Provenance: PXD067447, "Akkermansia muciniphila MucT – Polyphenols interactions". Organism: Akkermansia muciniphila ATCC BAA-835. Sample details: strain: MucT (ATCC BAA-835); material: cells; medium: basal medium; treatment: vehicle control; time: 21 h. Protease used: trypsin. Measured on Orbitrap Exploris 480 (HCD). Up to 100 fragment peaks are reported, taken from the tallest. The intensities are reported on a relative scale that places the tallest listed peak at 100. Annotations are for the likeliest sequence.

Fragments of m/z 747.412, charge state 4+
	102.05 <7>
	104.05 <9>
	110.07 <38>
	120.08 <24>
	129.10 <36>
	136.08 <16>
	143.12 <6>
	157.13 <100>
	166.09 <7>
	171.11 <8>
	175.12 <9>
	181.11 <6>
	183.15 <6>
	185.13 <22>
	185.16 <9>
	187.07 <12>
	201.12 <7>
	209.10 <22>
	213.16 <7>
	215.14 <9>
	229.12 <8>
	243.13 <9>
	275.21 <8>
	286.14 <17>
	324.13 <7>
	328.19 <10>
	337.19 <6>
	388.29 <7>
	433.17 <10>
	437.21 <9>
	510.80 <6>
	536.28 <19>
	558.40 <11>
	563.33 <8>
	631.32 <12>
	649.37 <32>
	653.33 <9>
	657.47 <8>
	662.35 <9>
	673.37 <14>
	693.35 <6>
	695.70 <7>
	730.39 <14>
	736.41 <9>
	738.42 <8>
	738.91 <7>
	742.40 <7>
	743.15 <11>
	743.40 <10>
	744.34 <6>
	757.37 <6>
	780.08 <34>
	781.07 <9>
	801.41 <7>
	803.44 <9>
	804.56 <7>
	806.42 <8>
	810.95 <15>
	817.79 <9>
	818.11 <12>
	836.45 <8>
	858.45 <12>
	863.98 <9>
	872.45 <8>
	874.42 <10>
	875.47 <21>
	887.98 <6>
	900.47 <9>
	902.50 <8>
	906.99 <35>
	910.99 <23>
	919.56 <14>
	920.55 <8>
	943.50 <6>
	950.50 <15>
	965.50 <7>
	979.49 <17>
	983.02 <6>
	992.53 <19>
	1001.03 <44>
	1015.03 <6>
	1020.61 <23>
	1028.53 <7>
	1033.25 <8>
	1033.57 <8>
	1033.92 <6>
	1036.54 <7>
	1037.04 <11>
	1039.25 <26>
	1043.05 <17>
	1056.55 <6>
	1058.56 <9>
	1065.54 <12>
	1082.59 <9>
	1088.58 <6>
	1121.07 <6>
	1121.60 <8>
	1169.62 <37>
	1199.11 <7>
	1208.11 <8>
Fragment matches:
m/z 175.12: y1
m/z 673.37: y12^2
m/z 810.95: y14^2
m/z 875.47: y15^2
m/z 910.99: y16^2
m/z 992.53: y17^2
m/z 1043.05: y18^2
m/z 695.70: y18^3
m/z 1169.62: y21^2
m/z 780.08: y21^3
m/z 209.10: b2
m/z 324.13: b3
m/z 437.21: b4
m/z 536.28: b5
m/z 649.37: b6
m/z 803.44: b8
m/z 902.50: b9
m/z 900.47: b17^2
m/z 1208.11: b23^2
m/z 1199.11: b23-H2O^2
m/z 181.11: a2
m/z 743.15: p-NH3^4
m/z 328.19: int(DLV)
m/z 102.05: E immonium
m/z 104.05: M immonium
m/z 110.07: H immonium
m/z 120.08: F immonium
m/z 136.08: Y immonium
m/z 743.40: p-NH3^4+i
Likeliest peptide: HADLVLPGVTYAEKFGTMINVTGRIQR, very likely
Explained intensity: 35%
Backbone bonds with an ion: 15 of 26
Source protein: Ferredoxin (Amuc_1611, B2ULY7)
Organism: Akkermansia muciniphila
Neutral mass: 2985.619 Da
Order not shown by the fragments: H1-A2, P7-G8, K14-F15, G16-T17, M18-G23, R24-Q26
Likely co-fragmented peptide: AIGEVM(+15.99)PNLKGSLNGASFRVPTPTGSLTDFVAVLKK (5+), giving b2 185.13, y2 275.21, y3 388.29, y5 558.40, y6 657.47, y8 919.56, y9 1020.61